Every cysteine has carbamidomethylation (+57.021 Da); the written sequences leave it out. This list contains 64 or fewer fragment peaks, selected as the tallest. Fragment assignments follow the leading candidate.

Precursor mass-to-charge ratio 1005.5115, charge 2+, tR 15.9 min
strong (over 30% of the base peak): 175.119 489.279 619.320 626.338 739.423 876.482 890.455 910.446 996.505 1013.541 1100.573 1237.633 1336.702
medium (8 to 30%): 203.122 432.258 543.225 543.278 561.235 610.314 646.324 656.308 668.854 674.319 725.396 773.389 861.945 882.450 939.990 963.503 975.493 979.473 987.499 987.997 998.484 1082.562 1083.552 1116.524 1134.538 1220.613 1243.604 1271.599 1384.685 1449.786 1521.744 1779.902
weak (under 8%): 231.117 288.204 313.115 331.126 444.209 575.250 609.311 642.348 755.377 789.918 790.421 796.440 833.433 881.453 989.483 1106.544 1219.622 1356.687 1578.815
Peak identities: {"y11": 1237.63, "y10": 1100.57, "y6": 626.34, "y8": 876.48, "y5": 489.28, "prec-H2O^2": 996.51, "y9": 1013.54, "y7": 739.42, "y12": 1336.70, "y17^2": 890.46, "y1": 175.12, "y11^2": 619.32, "b9": 910.45, "y12^2": 668.85, "b7": 674.32, "y13^2": 725.40, "b12": 1271.60, "b6": 561.24, "b13": 1384.69, "a2": 203.12, "b11": 1134.54, "b14": 1521.74, "a9": 882.45, "b6-H2O": 543.23, "a7": 646.32, "b8": 773.39, "y13": 1449.79, "y4": 432.26, "y10-H2O": 1082.56, "y18^2": 939.99, "y17": 1779.90, "y16^2": 861.95, "b7-H2O": 656.31, "y11-H2O^2": 610.31, "b11-H2O": 1116.52, "y11-NH3": 1220.61, "a12": 1243.60, "y10-NH3": 1083.55, "b10-H2O": 979.47, "b2": 231.12, "y15^2": 833.43, "y14^2 13C": 790.42, "y17-H2O^2": 881.45, "a11": 1106.54, "y6-NH3": 609.31, "b8-H2O": 755.38, "int GGSE": 331.13, "y14^2": 789.92, "y14": 1578.82, "y11-H2O": 1219.62, "a13": 1356.69, "y2": 288.20}
Match: MVGGSEIVHSHHLHGGSIR
Chance of being right: 0.99
Chemical formula: C85H136N30O25S
Source protein: Plastocyanin-like domain-containing protein (NITINOP_0723, A0A0S4KVS0)
Organism: Candidatus Nitrospira
Neutral mass: 2009.008 Da

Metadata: The sample comes from Candidatus Nitrospira inopinata. Proteins were subjected to digestion with trypsin. Acquisition details: instrument Q Exactive HF, fragmentation HCD.